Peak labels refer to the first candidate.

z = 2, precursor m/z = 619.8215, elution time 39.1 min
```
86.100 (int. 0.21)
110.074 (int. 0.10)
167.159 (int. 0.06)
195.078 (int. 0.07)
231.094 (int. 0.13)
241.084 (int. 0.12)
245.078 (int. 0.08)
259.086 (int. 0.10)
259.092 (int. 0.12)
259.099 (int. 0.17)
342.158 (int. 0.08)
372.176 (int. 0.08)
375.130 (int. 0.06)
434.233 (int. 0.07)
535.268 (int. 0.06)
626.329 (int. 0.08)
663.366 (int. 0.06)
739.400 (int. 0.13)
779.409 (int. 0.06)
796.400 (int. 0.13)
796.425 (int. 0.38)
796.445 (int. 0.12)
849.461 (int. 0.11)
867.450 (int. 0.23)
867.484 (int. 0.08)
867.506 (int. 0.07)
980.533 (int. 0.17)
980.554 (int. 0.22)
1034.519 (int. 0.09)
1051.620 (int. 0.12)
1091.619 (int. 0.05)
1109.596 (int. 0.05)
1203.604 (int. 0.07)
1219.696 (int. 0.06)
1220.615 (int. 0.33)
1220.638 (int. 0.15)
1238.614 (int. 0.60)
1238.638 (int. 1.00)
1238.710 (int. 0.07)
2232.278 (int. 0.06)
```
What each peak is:
- y6, 796.425
- y7, 867.450
- y8, 980.533
- a2, 231.094
- y5, 739.400
- b2-H2O, 241.084
- b2, 259.092
- Imm-H, 110.074
- b9, 1034.519
- b3, 372.176
- y2, 342.158
- y7++, 434.233
- y6-NH3, 779.409
- y9, 1109.596
Putative IDs:
1) EELAGLQRHW	99%
PTMs: none | Formula: C55H83N17O16 | Bonds covered: 7 of 9 | Neutral mass: 1237.628 Da | Residues the ladder does not order: L6-R8

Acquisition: Sample source (organism): Homo sapiens. Sample conditions: strain: LCL 721.220; material: B-lymphoblast cell line; genotype: HLA-B*44:02 with tapasin; extract: MHC class I immunoaffinity purified peptides, acid eluted; fraction: 7. Prep note: protease digestion skipped. Tandem mass spectra were obtained on TripleTOF 5600.